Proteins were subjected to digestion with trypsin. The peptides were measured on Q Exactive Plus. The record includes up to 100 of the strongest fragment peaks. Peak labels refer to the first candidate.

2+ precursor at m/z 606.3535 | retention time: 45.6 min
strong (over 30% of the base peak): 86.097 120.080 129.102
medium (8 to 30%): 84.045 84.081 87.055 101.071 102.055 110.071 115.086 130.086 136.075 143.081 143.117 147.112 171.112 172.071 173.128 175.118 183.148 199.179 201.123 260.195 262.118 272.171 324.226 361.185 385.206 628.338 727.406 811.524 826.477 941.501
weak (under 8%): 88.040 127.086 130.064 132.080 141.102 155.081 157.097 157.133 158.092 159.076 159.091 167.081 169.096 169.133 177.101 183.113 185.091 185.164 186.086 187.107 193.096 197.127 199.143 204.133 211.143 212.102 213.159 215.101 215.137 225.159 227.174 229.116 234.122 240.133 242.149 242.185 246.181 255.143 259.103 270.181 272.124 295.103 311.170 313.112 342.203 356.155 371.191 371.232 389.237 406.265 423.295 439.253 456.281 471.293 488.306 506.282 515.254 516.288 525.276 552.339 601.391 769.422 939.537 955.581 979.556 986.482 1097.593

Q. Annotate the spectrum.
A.
84.045,imm E-18
84.081,imm K-17
86.097,imm L/I
87.055,imm N
102.055,imm E
115.086,a2
129.102,y1-18
130.086,y1-17
143.081,b2
147.112,y1
242.185,y2-18
259.103,int NGS
260.195,y2
324.226,int PIL
342.203,int LVE
356.155,int NGSP
389.237,y3
406.265,y7(2+)
423.295,int PILV
488.306,y4
552.339,int PILVE
601.391,y5
811.524,y7
955.581,y9

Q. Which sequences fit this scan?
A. AANGSPILVELK
Probability: 99%

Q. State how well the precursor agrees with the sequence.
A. Compared with the calculated m/z (606.3533), the error amounts to +0.3 ppm.

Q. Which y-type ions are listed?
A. y1, y2, y3, y4, y5, y7 and y9.

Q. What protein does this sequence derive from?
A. U6 snRNA-associated Sm-like protein LSm4 (LSM4, A0A8J9X3G7), residues 9 to 20.